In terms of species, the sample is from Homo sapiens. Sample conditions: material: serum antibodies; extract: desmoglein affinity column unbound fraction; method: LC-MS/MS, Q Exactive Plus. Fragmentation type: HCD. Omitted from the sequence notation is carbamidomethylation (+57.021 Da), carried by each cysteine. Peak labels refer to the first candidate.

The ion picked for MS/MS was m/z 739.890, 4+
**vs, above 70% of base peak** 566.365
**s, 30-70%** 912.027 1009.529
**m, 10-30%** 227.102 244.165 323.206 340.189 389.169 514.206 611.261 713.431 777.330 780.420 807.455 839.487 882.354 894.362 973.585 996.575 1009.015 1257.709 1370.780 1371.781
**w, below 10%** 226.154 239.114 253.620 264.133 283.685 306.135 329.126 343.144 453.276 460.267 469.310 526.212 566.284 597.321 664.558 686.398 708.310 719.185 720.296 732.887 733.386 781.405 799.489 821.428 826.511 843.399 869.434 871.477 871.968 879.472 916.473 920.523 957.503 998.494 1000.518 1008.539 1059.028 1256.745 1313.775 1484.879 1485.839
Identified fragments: 244.17 y2+ +PK; 469.31 y4+ +PK; 566.37 y5+ +P; 283.69 y5++; 713.43 y6+ +F; 826.51 y7+ +L; 973.59 y8+ +F; 1256.75 y11+ +PSV; 1313.78 y12+ +G; 1370.78 y13+ +G; 912.03 y17++; 226.15 y2-H2O+; 323.21 int PPK; 329.13 int CPA; 340.19 int PEL; 1371.78 y13+ isotope
Match: TPPPCPRCPAPELLGGPSVFLFPPKPK (0.90)
PTMs: only the fixed ones
Molecular formula: C138H214N34O34S2
Share of listed intensity explained: 41%
Cleavages seen: 10 of 26
Protein: Immunoglobulin heavy constant gamma 3 (IGHG3, P01860)
Taxon: Homo sapiens
Neutral mass: 2955.531 Da
Stretches of unproven order: T1-A10, P11-L14, P17-V19, P24-K25, P26-K27